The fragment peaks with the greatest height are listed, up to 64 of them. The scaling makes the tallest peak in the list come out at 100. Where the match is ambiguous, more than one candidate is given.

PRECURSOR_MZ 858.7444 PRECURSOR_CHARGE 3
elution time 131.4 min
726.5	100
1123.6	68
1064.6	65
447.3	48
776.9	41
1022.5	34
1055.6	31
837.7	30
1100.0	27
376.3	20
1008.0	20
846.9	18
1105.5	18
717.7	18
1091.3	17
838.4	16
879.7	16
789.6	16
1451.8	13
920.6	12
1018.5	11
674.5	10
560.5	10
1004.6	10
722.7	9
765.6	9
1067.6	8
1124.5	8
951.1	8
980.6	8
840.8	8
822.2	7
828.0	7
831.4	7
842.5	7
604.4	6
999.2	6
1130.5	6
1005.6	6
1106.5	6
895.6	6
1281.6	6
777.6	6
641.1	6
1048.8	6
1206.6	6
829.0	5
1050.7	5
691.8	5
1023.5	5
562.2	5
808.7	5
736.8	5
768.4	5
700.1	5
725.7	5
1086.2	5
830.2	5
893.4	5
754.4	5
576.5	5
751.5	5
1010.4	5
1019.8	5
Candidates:
- ERFDSNC[+57.0215]ITPGTEFMDNLAK[+229.1629] [90%]
Precursor error: +0.8 ppm; Intensity explained: 67%; Bond coverage: 9 of 19; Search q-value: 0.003; Protein: 5'-3' exoribonuclease 2 (XRN2, Q9H0D6); Position in protein: 153-172; Measured neutral mass: 2573.211 Da
Assignments:
y1	376.3
y2	447.3
y3	560.5
y4	674.5
y5	789.6
y6	920.6
y7	1067.6
y11	1451.8
y11++	726.5
y12++	776.9
b8	1022.5
b9	1123.6
b13++	754.4
b14++	828.0
b15++	893.4
b16++	951.1
b17++	1008.0
b18++	1064.6
b19++	1100.0
b8-H2O	1004.6
b9-H2O	1105.5
b18-H2O++	1055.6
b19-H2O++	1091.3
b8-H2O isotope	1005.6
b8 isotope	1023.5
b9 isotope	1124.5

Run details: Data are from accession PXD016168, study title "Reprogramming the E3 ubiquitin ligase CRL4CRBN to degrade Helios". Material from Homo sapiens was analysed. Sample conditions: run type: fraction series; strain: Jurkat; material: cells; health: T-cell acute lymphoblastic leukemia cell line; time: 4 hours; tmt channels: vehicle (DMSO) x3, ALV1 1 µM, ALV2 1 µM; fraction: 15. Peptides were generated by digestion with trypsin. The measurements used Orbitrap Fusion Lumos as the mass spectrometer and CID for fragmentation. Fragment masses are of low resolution, good to about 0.5 m/z.